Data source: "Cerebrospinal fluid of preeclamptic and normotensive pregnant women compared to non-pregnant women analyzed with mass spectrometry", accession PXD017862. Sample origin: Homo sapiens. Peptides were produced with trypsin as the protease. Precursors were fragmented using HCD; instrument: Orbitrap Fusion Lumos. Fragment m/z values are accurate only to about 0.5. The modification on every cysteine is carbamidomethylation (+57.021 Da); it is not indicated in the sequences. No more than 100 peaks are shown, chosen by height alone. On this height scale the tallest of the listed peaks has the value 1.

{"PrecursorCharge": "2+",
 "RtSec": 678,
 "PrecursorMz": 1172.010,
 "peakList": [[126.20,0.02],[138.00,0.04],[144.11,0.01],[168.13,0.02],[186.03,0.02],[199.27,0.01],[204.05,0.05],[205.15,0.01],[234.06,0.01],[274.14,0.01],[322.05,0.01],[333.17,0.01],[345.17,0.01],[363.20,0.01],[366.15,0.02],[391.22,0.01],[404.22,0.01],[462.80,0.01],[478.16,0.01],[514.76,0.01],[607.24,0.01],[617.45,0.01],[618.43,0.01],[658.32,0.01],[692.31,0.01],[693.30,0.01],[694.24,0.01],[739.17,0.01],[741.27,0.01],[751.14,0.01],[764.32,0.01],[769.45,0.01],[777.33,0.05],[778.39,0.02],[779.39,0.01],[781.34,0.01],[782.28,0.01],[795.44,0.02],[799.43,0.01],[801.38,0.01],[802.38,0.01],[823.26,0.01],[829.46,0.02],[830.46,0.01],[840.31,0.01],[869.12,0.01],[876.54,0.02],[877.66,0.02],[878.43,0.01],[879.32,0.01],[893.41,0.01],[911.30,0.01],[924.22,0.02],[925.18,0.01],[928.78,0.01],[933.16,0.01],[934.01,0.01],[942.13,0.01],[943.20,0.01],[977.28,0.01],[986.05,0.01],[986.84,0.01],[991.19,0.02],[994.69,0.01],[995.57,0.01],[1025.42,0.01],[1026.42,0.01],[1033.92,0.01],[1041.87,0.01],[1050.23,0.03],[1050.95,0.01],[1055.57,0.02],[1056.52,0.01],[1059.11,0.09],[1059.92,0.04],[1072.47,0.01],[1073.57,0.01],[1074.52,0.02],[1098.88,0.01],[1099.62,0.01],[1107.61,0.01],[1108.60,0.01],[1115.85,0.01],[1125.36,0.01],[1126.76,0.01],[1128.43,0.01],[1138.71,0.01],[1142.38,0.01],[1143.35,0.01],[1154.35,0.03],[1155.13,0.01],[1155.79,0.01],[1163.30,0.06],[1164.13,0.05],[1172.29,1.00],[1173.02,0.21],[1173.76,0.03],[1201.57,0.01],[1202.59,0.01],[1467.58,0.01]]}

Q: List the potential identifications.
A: ILPHRPDNEESCNSSEDESK - 99%

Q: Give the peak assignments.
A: [(199.27, "a(2)"), (234.06, "y(2)"), (345.17, "y(3)-H2O"), (363.20, "y(3)"), (478.16, "y(4)"), (607.24, "y(5)"), (617.45, "b(5)"), (694.24, "y(6)"), (764.32, "y(7)-NH3"), (781.34, "y(7)"), (801.38, "a(7)"), (829.46, "b(7)"), (830.46, "b(7) isotope"), (869.12, "b(15)++"), (942.13, "y(16)++"), (991.19, "b(17)++"), (1059.11, "y(18)++"), (1072.47, "b(9)"), (1115.85, "y(19)++"), (1125.36, "y(10)-NH3"), (1142.38, "y(10)"), (1143.35, "y(10) isotope"), (1163.30, "precursor-H2O++"), (1201.57, "b(10)"), (1202.59, "b(10) isotope")]

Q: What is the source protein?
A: Autotaxin (ENPP2, Q13822), residues 795 to 814.